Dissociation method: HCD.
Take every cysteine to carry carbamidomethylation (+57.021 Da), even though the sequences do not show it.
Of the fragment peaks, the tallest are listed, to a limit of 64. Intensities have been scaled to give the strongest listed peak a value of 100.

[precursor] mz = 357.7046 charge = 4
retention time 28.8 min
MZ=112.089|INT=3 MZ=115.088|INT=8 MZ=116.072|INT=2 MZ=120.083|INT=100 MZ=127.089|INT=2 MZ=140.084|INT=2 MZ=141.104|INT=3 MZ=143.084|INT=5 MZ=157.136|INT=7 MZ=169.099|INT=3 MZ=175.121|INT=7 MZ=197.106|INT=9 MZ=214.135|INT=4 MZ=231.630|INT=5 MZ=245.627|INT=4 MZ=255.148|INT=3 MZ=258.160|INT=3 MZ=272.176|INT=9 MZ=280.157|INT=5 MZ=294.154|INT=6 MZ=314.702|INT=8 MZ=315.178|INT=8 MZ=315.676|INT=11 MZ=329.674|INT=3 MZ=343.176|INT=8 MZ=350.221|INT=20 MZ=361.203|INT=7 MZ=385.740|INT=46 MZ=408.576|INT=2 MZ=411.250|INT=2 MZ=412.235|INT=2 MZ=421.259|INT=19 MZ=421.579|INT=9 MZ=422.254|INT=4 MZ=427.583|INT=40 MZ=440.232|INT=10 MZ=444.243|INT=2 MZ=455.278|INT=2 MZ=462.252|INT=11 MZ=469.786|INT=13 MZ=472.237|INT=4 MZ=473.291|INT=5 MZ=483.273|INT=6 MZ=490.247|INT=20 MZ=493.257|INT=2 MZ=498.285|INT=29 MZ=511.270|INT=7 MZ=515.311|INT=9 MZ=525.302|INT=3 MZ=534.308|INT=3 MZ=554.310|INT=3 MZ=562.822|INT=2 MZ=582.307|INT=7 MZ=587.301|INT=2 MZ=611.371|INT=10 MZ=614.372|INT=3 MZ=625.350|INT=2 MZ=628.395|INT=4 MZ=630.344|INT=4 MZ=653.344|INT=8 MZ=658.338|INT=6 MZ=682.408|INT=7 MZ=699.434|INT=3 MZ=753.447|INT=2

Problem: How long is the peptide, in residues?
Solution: 13 residues long.

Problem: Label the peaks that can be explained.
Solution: y1 +R (175.121) | y2 +P (272.176) | y4 +SR (515.311) | y4++ (258.160) | y5 +I (628.395) | y5++ (314.702) | y6 +A (699.434) | y6++ (350.221) | y7++ +A (385.740) | y8++ +A (421.259) | y9++ +P (469.786) | y10++ +E (534.308) | y11+++ +R (408.576) | y12+++ +G (427.583) | b3 +FGR (361.203) | b4 +E (490.247) | b4++ (245.627) | b5 +P (587.301) | b5++ (294.154) | b6 +A (658.338) | b6++ (329.674) | y2-NH3 (255.148) | y3-NH3 (411.250) | y4-NH3 (498.285) | y5-NH3 (611.371) | y6-NH3 (682.408) | y7-NH3 (753.447) | y10-H2O++ (525.302) | b4-H2O (472.237) | a4 (462.252) | a6 (630.344) | int. AA-CO (115.088) | int. PA-CO (141.104) | int. AA (143.084) | int. PA (169.099) | int. GRE (343.176) | int. GREP (440.232) | Imm-R-NH3 (112.089) | Imm-F (120.083)

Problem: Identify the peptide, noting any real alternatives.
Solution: FGREPAAAISRPR - 0.99

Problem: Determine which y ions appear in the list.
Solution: y1, y2, y4, y5, y6, y7, y8, y9, y10, y11 and y12.

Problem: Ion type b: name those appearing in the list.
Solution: b3, b4, b5 and b6.

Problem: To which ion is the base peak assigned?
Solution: Peak at m/z 120.083, assigned Imm-F: the immonium ion of phenylalanine.